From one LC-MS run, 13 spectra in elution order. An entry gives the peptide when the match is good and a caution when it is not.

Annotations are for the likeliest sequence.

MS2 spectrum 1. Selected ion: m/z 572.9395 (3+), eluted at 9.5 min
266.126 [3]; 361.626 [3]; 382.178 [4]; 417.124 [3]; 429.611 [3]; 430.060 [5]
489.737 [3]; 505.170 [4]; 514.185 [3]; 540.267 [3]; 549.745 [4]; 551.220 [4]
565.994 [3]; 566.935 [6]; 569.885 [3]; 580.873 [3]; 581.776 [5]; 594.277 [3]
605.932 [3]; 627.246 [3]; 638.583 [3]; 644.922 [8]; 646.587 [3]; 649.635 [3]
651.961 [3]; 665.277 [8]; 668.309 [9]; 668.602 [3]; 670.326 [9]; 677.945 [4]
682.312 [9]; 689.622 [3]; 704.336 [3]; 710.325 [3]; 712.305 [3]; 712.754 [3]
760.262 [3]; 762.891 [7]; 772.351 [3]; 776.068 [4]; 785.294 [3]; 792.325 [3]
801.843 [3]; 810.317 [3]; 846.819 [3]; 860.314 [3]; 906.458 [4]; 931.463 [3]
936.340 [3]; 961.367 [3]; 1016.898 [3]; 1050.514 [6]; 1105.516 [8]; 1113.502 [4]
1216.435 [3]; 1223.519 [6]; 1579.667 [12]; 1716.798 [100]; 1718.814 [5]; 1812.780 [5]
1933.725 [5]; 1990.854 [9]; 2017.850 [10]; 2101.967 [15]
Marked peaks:
1716.798,precursor
1105.516,y9
566.935,precursor-H2O+++
581.776,y10++
594.277,b7-H2O
Assignment: HGFGGVGQATH(cam)GQHNR
Certainty: very low, 20%
Runners-up: HGFGGVGQATHGQH(cam)NR [very low, 15%]
The doubt is over which residue is modified.
Precursor neutral mass: 1715.797 Da

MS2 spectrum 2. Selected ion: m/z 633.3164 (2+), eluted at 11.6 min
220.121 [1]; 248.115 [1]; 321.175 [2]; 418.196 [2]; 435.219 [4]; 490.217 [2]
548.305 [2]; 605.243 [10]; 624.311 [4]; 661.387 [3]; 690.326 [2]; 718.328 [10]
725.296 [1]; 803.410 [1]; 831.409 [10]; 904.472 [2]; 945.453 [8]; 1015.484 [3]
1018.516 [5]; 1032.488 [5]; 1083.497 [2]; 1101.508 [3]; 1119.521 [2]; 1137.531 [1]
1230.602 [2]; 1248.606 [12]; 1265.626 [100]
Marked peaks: -
Assignment: unknown
Precursor neutral mass: 1264.618 Da

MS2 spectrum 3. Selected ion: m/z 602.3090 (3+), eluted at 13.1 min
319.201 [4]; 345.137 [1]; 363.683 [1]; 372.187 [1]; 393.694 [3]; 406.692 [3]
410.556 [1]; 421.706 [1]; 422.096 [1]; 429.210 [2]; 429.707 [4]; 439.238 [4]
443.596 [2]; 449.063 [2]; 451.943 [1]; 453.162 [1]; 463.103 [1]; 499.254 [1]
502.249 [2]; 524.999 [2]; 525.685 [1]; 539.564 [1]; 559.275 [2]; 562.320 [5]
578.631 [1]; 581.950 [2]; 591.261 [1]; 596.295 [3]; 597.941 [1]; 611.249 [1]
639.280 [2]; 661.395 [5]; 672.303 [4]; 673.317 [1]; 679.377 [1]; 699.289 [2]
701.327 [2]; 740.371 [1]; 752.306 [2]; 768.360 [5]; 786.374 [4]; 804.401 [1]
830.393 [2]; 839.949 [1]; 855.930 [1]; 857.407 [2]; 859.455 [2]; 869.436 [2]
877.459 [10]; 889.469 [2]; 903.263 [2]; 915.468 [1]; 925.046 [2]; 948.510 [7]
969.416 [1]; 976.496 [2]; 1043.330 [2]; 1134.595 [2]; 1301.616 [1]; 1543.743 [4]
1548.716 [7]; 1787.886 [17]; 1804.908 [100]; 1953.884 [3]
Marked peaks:
1804.908,precursor
877.459,y8
948.510,y9
661.395,y6
768.360,b7-H2O
562.320,y5
439.238,y8++
319.201,y3
786.374,b7
393.694,b7++
596.295,precursor-H2O+++
429.210,b8++
857.407,b8
859.455,y8-H2O
372.187,b3
578.631,y16+++
Assignment: AK(cam)DATQNAATDVKDATK
Certainty: very low, 25%
Runners-up: (cam)-AKDATQNAATDVKDATK [very low, 10%]
The doubt is over which residue is modified.
Precursor neutral mass: 1803.905 Da

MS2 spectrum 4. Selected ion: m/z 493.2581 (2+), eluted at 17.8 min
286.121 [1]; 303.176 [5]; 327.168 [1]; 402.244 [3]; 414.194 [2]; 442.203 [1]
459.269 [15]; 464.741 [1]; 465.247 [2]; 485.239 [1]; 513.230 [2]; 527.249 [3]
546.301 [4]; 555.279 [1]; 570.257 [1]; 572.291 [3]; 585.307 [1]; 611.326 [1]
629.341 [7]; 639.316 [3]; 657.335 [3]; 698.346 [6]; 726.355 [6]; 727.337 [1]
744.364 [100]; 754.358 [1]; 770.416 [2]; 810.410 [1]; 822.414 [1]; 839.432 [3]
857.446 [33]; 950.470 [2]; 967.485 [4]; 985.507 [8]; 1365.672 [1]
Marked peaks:
744.364,y8
857.446,y9
459.269,y5
985.507,precursor
629.341,y7
726.355,y8-H2O
303.176,y3
546.301,y6
402.244,y4
527.249,b6
839.432,y9-H2O
727.337,y8-NH3
464.741,y10++
754.358,b9
327.168,int(T(-h2o)SGV)
611.326,y7-H2O
Assignment: GALDT(-h2o)SGVAGR
Certainty: high, 85%
Runners-up: n/a
Taxon: Flavobacterium johnsoniae; Precursor neutral mass: 984.502 Da; Residues the ladder does not order: G10-R11

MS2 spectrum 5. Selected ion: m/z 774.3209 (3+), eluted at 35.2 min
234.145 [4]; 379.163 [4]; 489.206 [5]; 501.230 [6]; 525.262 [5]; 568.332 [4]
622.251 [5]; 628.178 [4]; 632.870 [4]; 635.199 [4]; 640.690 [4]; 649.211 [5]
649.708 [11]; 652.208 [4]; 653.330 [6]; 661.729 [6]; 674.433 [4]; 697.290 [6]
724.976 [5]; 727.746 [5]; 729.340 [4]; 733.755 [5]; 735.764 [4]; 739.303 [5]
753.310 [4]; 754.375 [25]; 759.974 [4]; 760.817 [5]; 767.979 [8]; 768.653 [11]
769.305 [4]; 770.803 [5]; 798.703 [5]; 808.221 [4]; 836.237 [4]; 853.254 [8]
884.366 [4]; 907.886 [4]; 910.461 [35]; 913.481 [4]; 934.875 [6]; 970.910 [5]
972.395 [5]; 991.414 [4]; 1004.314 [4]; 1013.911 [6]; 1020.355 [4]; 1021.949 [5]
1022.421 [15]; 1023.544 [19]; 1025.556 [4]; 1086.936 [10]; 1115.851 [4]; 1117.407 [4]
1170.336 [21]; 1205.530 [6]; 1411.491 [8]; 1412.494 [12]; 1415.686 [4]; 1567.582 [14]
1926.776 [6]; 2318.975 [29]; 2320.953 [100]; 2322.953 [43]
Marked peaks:
2320.953,precursor
910.461,y9
754.375,y7
1023.544,y10
1022.421,y18++
1567.582,b13
1412.494,b11 isotope
768.653,precursor-NH3+++
1411.491,b11
1013.911,y18-NH3++
653.330,y6
525.262,y5
489.206,b4-H2O
907.886,y16++
234.145,y2
379.163,b3
Assignment: NYTQEYM(ox)ADQLGVTQAGYSK plus a calcium ion in place of two protons (+37.947 Da), site not determined
Certainty: low, 40%
Runners-up: n/a
Precursor neutral mass: 2319.941 Da

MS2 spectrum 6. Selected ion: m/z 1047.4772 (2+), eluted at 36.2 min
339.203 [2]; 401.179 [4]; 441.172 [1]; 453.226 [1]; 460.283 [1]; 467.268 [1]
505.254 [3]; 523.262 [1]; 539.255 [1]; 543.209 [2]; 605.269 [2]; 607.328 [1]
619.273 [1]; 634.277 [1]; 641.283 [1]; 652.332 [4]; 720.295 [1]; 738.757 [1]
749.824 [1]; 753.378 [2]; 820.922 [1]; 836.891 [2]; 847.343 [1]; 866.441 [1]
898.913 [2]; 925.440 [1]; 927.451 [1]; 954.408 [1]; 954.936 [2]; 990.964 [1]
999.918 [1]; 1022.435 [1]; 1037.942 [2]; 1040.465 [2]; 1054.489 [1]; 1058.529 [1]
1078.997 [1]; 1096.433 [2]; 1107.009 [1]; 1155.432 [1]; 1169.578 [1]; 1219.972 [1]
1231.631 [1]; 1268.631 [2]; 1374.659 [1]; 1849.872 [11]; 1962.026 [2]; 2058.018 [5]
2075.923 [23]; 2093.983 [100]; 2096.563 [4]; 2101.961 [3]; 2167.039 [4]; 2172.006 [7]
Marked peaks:
652.332,y6
401.179,b4
605.269,b6
753.378,y7
1096.433,b11-H2O
954.936,y19++
720.295,b7
1374.659,y14
441.172,b5-NH3
Assignment: NANTGFN(deam)GSYSGGITFGETAK
Certainty: high, 90%
Runners-up: n/a
Taxon: Flavobacterium johnsoniae; Precursor neutral mass: 2092.940 Da; Residues the ladder does not order: N1-A2, N3-T4, G5-F6, G8-I14, F16-K21

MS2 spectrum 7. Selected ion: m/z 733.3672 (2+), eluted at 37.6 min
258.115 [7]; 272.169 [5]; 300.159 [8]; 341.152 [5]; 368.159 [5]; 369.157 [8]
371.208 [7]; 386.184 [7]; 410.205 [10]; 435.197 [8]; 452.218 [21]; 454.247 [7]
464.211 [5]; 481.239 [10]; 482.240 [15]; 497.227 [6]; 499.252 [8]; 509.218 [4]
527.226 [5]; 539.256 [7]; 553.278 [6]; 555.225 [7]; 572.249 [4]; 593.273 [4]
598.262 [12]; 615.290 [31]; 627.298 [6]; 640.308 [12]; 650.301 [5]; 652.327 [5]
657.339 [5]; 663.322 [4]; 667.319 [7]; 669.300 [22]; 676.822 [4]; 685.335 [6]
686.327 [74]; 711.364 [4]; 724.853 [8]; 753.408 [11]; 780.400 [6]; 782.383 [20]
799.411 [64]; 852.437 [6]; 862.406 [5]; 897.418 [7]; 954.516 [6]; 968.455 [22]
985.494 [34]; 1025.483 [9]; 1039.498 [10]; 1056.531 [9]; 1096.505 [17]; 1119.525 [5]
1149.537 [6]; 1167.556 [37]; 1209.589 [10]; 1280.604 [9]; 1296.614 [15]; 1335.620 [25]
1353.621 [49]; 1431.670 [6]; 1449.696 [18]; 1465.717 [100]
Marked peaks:
1465.717,precursor
686.327,y5
799.411,y6
1167.556,y9-NH3
985.494,y7
615.290,y4
1335.620,y11-NH3
968.455,y7-NH3
669.300,y5-NH3
452.218,y3
782.383,y6-NH3
598.262,y4-NH3
1039.498,y8-NH3
410.205,b4
481.239,b5
1056.531,y8
724.853,precursor-NH3++
435.197,y3-NH3
386.184,int(QAW)
667.319,b6
371.208,int(AWI)
780.400,b7
464.211,b5-NH3
650.301,b6-NH3
368.159,int(GE(-h2o)QA)
676.822,y11++
Assignment: IGE(-h2o)QAWIAYYNR
Certainty: moderate, 80%
Runners-up: n/a
Precursor neutral mass: 1464.720 Da

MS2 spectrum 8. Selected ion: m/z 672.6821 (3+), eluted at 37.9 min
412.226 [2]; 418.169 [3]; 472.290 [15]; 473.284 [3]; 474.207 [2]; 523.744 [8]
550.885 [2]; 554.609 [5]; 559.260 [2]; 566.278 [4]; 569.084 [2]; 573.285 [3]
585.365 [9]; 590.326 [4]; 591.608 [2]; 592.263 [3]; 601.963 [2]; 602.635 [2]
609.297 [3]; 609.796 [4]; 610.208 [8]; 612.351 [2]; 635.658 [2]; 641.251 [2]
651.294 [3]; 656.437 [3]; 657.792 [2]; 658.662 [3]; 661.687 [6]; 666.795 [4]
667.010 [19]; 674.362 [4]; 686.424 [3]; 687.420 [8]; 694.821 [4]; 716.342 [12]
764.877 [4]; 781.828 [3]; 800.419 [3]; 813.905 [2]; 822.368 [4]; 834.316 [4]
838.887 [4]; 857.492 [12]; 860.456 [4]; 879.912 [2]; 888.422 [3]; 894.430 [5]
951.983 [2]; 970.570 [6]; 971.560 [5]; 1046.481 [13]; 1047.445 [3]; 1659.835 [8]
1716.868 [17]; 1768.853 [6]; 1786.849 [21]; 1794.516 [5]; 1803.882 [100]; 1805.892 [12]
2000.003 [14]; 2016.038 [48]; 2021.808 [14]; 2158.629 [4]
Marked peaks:
1803.882,y17
2016.038,precursor
1786.849,y17-NH3
667.010,precursor-NH3+++
1716.868,y16
472.290,y4
1046.481,b10
857.492,y8
585.365,y5
1659.835,y15
970.570,y9
590.326,y11-NH3++
686.424,y6
951.983,y18++
Assignment: LVSGPESQPEIGNTLPLSR with a sodium ion in place of a proton (+21.982 Da); the site is not settled
Certainty: high, 90%
Runners-up: n/a
Taxon: Flavobacterium johnsoniae; Precursor neutral mass: 2015.024 Da

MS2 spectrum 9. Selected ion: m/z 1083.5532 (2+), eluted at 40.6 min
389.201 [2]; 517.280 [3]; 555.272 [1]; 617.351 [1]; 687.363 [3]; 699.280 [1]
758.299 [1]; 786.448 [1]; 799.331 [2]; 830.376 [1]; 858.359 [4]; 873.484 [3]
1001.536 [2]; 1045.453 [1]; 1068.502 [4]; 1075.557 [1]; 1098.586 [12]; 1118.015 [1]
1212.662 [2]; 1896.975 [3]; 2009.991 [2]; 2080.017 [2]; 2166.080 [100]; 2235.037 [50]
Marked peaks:
2166.080,precursor
1098.586,y12
1068.502,b11
858.359,b9
873.484,y9
517.280,y5
2009.991,y21
1001.536,y11
830.376,a9
555.272,b6
786.448,y8
Assignment: GVIT(-h2o)DSDGMPLPGASVAVQGGQK
Certainty: very low, 15%
Runners-up: GVITDS(-h2o)DGMPLPGASVAVQGGQK [very low, 10%]; GVITD(-h2o)SDGMPLPGASVAVQGGQK [very low, 10%]; GVITDSD(-h2o)GMPLPGASVAVQGGQK [very low, 5%]
The doubt is over which residue is modified.
Precursor neutral mass: 2165.092 Da

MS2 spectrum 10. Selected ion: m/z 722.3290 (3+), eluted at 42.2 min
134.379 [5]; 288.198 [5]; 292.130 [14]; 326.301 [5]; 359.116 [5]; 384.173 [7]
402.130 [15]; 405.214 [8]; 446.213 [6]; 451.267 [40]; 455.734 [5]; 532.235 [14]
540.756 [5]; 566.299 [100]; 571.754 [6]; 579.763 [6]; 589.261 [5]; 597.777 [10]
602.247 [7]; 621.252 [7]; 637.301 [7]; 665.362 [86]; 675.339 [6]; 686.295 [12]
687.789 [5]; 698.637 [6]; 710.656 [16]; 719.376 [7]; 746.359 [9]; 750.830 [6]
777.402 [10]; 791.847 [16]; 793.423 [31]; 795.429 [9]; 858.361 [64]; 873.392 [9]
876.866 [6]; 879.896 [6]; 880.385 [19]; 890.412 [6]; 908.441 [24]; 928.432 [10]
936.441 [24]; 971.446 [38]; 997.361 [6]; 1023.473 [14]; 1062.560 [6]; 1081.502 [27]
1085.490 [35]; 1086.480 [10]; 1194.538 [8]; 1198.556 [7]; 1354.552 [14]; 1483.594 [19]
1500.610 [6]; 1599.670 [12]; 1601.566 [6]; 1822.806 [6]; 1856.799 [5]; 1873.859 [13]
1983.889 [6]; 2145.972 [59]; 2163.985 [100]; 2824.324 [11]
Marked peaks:
566.299,y4
665.362,y5
858.361,b7
451.267,y3
971.446,b8
1085.490,b9
793.423,y6
908.441,y7
1483.594,b13-NH3
402.130,int(NGDD)
1354.552,b12-H2O
532.235,y9-NH3++
292.130,b2
1023.473,y8
1873.859,y16
1599.670,b14
597.777,y10++
928.432,y16-H2O++
1194.538,y10
405.214,b3
719.376,b6
446.213,y7-NH3++
1983.889,y17-H2O
1500.610,b13
589.261,b5-NH3
540.756,y9++
Assignment: YQISNLDLNGDDQVDYLR with an aluminium ion in place of three protons (+23.958 Da); the site is not settled
Certainty: high, 90%
Runners-up: n/a
Precursor neutral mass: 2163.965 Da

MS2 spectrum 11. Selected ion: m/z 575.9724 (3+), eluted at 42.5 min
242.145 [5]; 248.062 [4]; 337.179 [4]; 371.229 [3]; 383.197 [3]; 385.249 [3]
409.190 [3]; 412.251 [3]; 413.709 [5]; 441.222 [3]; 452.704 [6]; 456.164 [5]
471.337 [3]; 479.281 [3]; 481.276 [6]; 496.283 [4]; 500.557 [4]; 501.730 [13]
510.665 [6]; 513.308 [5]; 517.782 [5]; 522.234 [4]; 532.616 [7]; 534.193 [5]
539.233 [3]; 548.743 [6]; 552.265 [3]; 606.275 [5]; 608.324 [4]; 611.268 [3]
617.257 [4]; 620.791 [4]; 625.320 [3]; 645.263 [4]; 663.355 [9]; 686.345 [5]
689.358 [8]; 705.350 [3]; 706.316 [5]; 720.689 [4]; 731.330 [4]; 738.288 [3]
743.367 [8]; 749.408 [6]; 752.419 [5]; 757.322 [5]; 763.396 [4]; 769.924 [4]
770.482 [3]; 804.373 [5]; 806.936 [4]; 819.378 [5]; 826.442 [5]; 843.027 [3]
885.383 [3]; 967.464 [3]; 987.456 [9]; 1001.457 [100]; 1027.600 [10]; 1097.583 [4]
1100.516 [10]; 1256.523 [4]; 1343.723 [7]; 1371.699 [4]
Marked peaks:
1001.457,y7
1100.516,y8
452.704,y6++
686.345,y11++
513.308,b5
1371.699,y11
496.283,b5-NH3
371.229,int(SALV)
441.222,y3
Assignment: IQISALVPYH(ox)FHER
Certainty: very low, 35%
Runners-up: n/a
Precursor neutral mass: 1724.895 Da

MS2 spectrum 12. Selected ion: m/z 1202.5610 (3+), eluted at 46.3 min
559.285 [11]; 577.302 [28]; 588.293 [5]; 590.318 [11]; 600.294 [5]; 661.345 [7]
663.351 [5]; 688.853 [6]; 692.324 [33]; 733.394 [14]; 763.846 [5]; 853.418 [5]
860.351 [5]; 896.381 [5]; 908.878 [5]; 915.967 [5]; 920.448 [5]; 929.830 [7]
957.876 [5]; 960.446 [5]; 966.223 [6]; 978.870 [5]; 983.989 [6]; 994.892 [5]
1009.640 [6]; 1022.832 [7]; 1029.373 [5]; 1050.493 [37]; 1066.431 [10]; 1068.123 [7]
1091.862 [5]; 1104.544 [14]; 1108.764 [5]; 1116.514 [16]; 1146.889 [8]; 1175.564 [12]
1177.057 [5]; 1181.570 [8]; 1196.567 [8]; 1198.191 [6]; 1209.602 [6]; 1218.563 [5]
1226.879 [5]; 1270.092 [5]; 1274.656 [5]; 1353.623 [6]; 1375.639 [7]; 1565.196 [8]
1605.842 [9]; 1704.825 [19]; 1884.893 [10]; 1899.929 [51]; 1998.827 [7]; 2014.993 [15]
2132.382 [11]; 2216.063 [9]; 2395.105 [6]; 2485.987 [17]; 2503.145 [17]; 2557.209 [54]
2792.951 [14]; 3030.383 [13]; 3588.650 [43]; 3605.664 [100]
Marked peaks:
1899.929,y18
1050.493,b10
692.324,b7
577.302,b6
2014.993,y19
1104.544,y10
1175.564,y11
590.318,y5
559.285,b6-H2O
2216.063,y21
1196.567,precursor-H2O+++
661.345,y6
1274.656,y12
588.293,y11++
1270.092,y24-NH3++
Assignment: TAAAYVDPNFPENNSDPVNN(deam)VTVAWDAAATNEVK
Certainty: low, 45%
Runners-up: TAAAYVDPNFPENNSDPVN(deam)NVTVAWDAAATNEVK [low, 40%]
The doubt is over which residue is modified.
Taxon: Flavobacterium johnsoniae; Precursor neutral mass: 3604.661 Da

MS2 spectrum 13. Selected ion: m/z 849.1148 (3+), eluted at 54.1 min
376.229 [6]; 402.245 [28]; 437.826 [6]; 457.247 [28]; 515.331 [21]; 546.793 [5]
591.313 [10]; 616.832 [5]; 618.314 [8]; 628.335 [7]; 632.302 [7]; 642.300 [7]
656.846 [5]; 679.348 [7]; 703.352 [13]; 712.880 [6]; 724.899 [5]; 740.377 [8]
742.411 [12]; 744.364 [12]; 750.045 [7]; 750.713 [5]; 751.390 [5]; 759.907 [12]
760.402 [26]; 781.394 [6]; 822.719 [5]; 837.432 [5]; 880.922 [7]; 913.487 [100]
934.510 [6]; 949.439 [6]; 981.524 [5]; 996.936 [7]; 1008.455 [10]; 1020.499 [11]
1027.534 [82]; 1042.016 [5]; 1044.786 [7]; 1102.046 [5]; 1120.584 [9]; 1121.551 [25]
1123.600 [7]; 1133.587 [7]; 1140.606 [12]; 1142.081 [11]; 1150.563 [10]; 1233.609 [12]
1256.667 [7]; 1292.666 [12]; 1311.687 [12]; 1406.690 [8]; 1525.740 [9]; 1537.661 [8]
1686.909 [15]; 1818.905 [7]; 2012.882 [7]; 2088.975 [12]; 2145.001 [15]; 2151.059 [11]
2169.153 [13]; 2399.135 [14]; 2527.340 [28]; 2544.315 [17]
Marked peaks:
913.487,y8
1027.534,y9
457.247,y8++
402.245,y4
1121.551,b10
515.331,y5
1311.687,y12
1140.606,y10
1142.081,y21++
1008.455,b9
591.313,b5
1133.587,y21-NH3++
1123.600,y10-NH3
376.229,b3
712.880,y13++
Assignment: YVINTSTNN(deam)IIGNINPDWIGGIR
Certainty: low, 50%
Runners-up: YVINTSTN(deam)NIIGNINPDWIGGIR [low, 45%]
The doubt is over which residue is modified.
Taxon: Flavobacterium johnsoniae; Precursor neutral mass: 2544.323 Da

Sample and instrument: Species sampled: Flavobacterium johnsoniae. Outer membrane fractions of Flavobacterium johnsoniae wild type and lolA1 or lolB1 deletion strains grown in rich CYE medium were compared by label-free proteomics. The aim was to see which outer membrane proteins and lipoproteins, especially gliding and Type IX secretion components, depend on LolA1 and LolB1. The proteins underwent trypsin digestion. The mass spectrometer was timsTOF Pro.